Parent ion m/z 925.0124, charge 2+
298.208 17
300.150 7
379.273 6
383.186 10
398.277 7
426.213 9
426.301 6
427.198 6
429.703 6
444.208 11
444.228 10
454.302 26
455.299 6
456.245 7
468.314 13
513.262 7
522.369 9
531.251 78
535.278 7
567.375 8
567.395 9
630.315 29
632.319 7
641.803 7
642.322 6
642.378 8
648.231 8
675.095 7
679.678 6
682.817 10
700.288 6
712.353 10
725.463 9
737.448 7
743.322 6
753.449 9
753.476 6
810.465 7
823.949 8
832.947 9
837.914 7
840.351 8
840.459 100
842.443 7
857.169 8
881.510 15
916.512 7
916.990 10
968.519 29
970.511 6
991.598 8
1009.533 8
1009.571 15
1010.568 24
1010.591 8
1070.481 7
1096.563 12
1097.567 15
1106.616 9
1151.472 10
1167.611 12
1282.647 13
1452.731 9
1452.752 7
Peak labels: {"b3": 298.208, "b4-H2O": 379.273, "y4-H2O": 426.213, "y4-NH3": 427.198, "y4": 444.228, "b5": 454.302, "y5": 531.251, "b6": 567.395, "y6": 630.315, "b8": 753.449, "b9": 810.465, "y17-H2O++": 823.949, "y17++": 832.947, "y8": 840.459, "b10": 881.510, "precursor-NH3++": 916.512, "y9": 968.519, "b11": 1009.571, "y11": 1096.563, "y11 13C": 1097.567, "b12": 1106.616, "y12": 1167.611, "y13": 1282.647, "y15": 1452.752}
Leading candidate: LAIVGLDAGAQPIVSPDGR
Certainty: 0.99
PTMs: none
Monoisotopic mass: 1848.0105 Da
Explained intensity: 58%
Bonds covered: 14 of 18
Observed mass: 1848.010 Da
Order taken from the database: L1-A2, P16-R19

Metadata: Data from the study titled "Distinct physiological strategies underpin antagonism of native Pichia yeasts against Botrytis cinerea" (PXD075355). The study's record names Pichia kudriavzevii and Pichia kluyveri. The sample: material: cells from culture; treatment: mono-culture. Digestion: trypsin. MS/MS acquired on timsTOF Pro.